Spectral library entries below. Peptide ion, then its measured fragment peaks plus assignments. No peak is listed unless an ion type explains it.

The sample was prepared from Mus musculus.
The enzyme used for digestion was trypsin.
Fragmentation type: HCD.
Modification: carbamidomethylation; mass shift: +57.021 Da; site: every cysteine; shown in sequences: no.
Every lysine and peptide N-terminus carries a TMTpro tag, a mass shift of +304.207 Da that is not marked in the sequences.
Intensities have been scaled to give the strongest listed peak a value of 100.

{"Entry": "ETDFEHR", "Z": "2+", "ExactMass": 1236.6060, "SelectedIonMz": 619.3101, "mz": [158.092, 175.119, 294.167, 295.151, 305.214, 312.178, 434.257, 532.254, 588.288, 610.305, 610.796, 650.331, 797.399, 804.362, 898.447, 926.442, 1035.505, 1063.502], "abundance": [10, 74, 6, 8, 10, 100, 15, 8, 85, 16, 28, 69, 15, 23, 14, 85, 7, 24], "assignment": ["y1-NH3", "y1", "y2-H2O", "y2-NH3", "tag ion", "y2", "b1", "b6^2", "y4", "prec-H2O^2", "prec-NH3^2", "b3", "b4", "y6", "a5", "b5", "a6", "b6"]}
Conf.: 95%